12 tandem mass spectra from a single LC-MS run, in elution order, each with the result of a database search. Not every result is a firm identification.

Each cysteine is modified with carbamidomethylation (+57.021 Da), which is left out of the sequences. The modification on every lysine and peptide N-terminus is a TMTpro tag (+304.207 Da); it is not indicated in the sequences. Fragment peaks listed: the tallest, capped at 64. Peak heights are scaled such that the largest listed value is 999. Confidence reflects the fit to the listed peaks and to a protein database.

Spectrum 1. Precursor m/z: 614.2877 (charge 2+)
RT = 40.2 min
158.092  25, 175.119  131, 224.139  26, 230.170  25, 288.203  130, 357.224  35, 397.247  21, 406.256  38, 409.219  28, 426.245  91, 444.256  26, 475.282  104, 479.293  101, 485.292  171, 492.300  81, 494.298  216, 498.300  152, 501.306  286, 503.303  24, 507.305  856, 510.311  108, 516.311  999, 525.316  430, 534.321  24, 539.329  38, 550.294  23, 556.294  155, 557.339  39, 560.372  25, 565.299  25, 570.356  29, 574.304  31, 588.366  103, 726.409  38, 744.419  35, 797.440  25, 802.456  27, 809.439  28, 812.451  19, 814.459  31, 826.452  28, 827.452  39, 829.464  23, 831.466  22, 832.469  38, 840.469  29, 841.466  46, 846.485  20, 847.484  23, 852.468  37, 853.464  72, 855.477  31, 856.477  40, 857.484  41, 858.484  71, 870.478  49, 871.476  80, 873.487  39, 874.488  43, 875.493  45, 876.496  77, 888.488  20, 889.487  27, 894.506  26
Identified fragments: y1-17 158.092; y1 175.119; y2 288.203; y3-98 357.224; b1 406.256; y4-98 444.256; b2-98 475.282; y5-98 557.339; precursor-98^2 565.299; b3-98 588.366
Proposed peptide: TS(ph)LSS(ph)LR (60%)

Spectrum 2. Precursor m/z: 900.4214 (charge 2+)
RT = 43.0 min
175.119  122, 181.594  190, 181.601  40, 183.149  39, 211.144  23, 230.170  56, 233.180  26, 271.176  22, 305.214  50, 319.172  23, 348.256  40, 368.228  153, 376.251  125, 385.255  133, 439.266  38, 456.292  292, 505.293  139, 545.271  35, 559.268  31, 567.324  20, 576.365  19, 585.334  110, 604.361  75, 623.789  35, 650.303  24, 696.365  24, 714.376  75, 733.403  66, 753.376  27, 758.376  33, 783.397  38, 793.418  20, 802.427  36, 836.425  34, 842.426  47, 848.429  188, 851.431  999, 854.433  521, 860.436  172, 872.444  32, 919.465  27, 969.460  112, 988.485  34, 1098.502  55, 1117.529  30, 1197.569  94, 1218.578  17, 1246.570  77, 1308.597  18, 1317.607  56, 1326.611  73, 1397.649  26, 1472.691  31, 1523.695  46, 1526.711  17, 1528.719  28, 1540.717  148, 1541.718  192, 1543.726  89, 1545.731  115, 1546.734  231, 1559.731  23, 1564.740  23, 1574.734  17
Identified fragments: nothing assigned
Proposed peptide: none found

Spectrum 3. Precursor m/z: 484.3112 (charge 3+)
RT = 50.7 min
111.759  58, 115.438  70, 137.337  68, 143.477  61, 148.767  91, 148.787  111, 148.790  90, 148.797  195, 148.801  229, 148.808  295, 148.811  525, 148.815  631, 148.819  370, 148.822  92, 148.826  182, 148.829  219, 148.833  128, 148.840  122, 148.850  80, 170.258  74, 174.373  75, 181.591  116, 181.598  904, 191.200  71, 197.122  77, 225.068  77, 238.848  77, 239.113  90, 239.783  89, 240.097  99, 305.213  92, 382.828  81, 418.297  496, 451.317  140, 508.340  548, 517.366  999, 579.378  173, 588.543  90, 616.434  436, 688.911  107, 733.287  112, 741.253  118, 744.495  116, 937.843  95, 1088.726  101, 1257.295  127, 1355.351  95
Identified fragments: cleaved tag 305.213; b1 418.297; y1 451.317; y2 508.340; b2 517.366; y3 579.378; b3 616.434; b4 744.495
Proposed peptide: LVVQQAGK (98%)

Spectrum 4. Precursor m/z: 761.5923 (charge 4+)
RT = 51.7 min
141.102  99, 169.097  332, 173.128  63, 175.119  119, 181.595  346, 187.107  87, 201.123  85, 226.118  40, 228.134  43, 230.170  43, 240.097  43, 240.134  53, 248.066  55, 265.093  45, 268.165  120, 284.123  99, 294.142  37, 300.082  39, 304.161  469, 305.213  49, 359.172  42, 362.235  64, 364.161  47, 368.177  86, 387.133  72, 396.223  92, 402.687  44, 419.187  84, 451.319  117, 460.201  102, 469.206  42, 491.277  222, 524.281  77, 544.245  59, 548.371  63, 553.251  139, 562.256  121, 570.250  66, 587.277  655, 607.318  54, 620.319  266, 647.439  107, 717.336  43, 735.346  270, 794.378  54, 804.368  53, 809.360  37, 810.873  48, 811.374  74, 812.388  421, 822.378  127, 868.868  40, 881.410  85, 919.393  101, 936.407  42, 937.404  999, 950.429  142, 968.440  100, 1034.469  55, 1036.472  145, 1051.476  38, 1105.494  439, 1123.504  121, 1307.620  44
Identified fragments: int. AP-28 141.102; int. AP 169.097; int. SL-28 173.128; y1 175.119; int. VS 187.107; int. SL 201.123; int. PQ 226.118; int. VQ 228.134; int. APA 240.134; int. PAV 268.165; int. PAD 284.123; y5^2 294.142; y2 304.161; cleaved tag 305.213; b1 362.235; int. PAVQ 396.223; y3 419.187; b2 491.277; int. PAVQQ 524.281; y5-17 570.250; y5 587.277; b3 620.319; b4-18 717.336; b4 735.346; y7-18 794.378; b5-18 804.368; y7 812.388; b5 822.378; y15^2 868.868; y8-98 881.410; b6-18 919.393; b6 937.404; y9-98 968.440; b7 1036.472; b8-18 1105.494; b8 1123.504; b10 1307.620
Proposed peptide: GEEDSDVSLAPAVQQM(ox)SS(ph)PQPADER (95%)

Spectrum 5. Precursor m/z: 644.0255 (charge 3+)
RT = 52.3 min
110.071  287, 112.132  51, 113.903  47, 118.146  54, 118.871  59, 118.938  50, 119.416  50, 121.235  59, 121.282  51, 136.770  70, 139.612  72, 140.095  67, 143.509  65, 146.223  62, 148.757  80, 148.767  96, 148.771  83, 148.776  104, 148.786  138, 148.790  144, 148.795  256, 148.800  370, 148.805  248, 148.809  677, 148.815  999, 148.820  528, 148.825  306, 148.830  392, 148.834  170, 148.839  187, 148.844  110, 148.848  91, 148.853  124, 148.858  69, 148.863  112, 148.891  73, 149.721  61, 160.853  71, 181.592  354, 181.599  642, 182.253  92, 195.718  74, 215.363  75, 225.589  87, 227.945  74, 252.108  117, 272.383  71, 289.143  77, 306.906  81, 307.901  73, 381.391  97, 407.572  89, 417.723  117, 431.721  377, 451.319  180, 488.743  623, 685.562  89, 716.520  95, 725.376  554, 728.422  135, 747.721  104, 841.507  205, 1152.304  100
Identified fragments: immonium H 110.071; b4^2 431.721; y1 451.319; b5^2 488.743; b3 725.376; y3 728.422; y4 841.507
Proposed peptide: QYEHNIINYK (80%)

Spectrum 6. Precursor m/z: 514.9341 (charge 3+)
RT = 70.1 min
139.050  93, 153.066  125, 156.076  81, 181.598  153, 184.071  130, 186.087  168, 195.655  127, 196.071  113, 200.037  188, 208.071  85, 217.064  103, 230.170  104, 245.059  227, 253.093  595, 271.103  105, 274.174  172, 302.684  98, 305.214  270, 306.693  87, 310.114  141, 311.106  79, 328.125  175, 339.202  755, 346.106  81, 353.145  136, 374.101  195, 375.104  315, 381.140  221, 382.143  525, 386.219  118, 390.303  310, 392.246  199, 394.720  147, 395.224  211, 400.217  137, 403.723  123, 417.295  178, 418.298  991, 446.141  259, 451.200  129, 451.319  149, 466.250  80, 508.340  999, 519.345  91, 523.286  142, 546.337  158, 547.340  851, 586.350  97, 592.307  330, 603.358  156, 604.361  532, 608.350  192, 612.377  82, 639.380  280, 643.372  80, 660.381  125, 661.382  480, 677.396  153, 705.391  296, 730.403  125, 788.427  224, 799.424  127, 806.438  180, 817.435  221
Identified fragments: cleaved tag 305.214; b1 392.246; y1 451.319; y2 508.340; b2 523.286; b3-98 592.307; y3 639.380; b4-98 705.391; b5-98 806.438
Proposed peptide: SMS(ph)LTMGK (90%); or SMSLT(ph)MGK (5%)

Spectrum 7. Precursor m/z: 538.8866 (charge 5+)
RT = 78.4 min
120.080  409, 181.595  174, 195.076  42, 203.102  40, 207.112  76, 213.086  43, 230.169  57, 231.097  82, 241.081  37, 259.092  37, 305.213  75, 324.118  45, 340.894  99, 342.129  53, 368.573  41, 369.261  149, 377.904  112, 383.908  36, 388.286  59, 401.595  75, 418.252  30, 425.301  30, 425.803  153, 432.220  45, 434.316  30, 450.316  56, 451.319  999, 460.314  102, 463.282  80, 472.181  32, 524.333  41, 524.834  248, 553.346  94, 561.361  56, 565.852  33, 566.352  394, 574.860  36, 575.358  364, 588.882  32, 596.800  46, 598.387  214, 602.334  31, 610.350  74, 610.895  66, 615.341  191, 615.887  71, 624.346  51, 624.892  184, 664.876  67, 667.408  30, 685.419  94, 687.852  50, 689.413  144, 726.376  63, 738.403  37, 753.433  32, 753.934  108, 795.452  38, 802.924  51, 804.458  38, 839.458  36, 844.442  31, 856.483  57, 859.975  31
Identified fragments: immonium F 120.080; int. ET-28 203.102; int. ET-18 213.086; int. ET 231.097; int. EE-18 241.081; int. EE 259.092; cleaved tag 305.213; b1^2 369.261; b2^2 425.803; y1 451.319; b3-98^2 460.314; b4-98^2 524.834; b5-98^2 575.358; y2 598.387; b5-18^2 615.341; b5^2 624.346; b6-98^2 624.892; b6-18^2 664.876; y3-18 667.408; y3 685.419; b7-98^2 689.413; b7^2 738.403; b8-98^2 753.934; b8^2 802.924; b9-98^2 804.458; y5-17 839.458; b9-18^2 844.442; y5 856.483
Proposed peptide: KLS(ph)ETVEETEGNSFK (99%)

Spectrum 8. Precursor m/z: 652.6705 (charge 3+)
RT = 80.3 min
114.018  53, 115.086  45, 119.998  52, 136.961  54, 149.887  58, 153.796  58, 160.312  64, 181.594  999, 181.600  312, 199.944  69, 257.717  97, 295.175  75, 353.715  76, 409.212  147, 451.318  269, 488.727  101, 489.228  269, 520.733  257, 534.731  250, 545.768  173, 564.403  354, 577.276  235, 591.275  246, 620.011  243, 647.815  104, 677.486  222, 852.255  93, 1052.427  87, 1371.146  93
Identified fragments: nothing assigned
Proposed peptide: unidentified

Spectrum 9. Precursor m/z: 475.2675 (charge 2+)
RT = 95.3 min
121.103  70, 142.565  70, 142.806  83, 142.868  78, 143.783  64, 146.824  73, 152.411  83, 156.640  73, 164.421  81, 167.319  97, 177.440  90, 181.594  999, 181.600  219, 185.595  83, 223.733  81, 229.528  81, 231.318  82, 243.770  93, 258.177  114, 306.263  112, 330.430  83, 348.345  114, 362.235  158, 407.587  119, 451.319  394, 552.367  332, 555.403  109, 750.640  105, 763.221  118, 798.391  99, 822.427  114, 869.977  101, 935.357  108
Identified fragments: nothing assigned
Proposed peptide: not identified

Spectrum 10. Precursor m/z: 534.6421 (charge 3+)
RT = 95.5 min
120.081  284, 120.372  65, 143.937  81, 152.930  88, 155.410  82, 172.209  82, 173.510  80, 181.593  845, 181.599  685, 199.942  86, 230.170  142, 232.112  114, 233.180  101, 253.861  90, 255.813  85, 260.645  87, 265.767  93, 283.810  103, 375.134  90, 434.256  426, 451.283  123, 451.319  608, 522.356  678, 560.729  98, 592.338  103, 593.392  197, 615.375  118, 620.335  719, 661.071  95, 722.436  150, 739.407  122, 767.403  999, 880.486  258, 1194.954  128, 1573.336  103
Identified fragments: immonium F 120.081; b1 434.256; y1 451.319; y2 522.356; a2 592.338; y3 593.392; b2 620.335; y4 722.436; a3 739.407; b3 767.403; b4 880.486
Proposed peptide: EWFLEAAK (98%)

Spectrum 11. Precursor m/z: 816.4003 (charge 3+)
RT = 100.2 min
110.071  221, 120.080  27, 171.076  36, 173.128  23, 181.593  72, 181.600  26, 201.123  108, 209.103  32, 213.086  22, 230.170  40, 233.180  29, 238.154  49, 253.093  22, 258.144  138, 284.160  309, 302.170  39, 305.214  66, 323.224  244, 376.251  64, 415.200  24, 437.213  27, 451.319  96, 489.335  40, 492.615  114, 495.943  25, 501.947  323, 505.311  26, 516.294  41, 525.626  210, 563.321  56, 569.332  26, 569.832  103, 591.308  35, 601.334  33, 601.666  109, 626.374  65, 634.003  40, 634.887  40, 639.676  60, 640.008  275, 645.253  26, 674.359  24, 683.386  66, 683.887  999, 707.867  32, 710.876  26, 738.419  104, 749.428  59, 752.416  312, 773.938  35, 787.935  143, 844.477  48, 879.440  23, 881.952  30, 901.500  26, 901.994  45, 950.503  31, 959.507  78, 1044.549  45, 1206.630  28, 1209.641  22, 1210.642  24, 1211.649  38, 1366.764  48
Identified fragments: nothing assigned
Proposed peptide: unknown

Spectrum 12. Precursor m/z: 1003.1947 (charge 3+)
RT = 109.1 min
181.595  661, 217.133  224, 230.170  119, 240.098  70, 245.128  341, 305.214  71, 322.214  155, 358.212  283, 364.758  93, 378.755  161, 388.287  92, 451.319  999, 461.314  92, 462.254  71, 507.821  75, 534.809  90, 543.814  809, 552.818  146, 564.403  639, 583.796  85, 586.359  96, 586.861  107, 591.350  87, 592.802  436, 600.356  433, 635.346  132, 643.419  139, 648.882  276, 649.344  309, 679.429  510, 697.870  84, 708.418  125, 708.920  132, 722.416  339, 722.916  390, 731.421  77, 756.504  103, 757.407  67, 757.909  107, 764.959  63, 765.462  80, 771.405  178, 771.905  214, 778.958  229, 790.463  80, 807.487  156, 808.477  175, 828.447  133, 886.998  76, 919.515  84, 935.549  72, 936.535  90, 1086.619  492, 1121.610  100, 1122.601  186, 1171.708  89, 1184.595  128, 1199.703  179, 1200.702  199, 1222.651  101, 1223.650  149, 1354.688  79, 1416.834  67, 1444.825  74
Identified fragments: int. PF-28 217.133; int. PF 245.128; cleaved tag 305.214; b3-98^2 322.214; int. LPF 358.212; b4-98^2 378.755; y1 451.319; b1 461.314; b5-18^2 462.254; b7-98^2 543.814; y2 564.403; b7-18^2 583.796; b7^2 592.802; b8-98^2 600.356; b3-98 643.419; b9-98^2 648.882; b8^2 649.344; y3 679.429; b9^2 697.870; b10-98^2 722.416; b10-98^2 iso1 722.916; b4-98 756.504; b10^2 771.405; b10^2 iso1 771.905; b11-98^2 778.958; y4-17 790.463; y4 807.487; y5 935.549; b7-98 1086.619; y7 1121.610; b7 1184.595; b8-98 1199.703; b8-98 iso1 1200.702; y8 1222.651; y8 iso1 1223.650
Proposed peptide: RLS(ph)LSQDLPFLMTGEQQDLK (99%)

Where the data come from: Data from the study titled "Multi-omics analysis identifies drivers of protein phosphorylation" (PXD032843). Species sampled: Mus musculus. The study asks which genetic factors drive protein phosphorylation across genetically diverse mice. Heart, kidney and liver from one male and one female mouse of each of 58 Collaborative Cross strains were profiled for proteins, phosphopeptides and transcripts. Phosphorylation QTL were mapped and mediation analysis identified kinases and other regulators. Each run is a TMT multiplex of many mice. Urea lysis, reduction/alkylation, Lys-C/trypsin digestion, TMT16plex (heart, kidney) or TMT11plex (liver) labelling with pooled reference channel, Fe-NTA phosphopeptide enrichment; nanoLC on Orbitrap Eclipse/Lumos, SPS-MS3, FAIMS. Conditions of this sample: strain: Collaborative Cross strains (mixed in multiplex); material: heart; treatment: fasted 6 hours; extract: Fe-NTA phosphopeptide enrichment; multiplexed samples: male and female mice of 58 Collaborative Cross strains plus pooled reference. Proteins were cut into peptides with trypsin. The fragments were produced by HCD.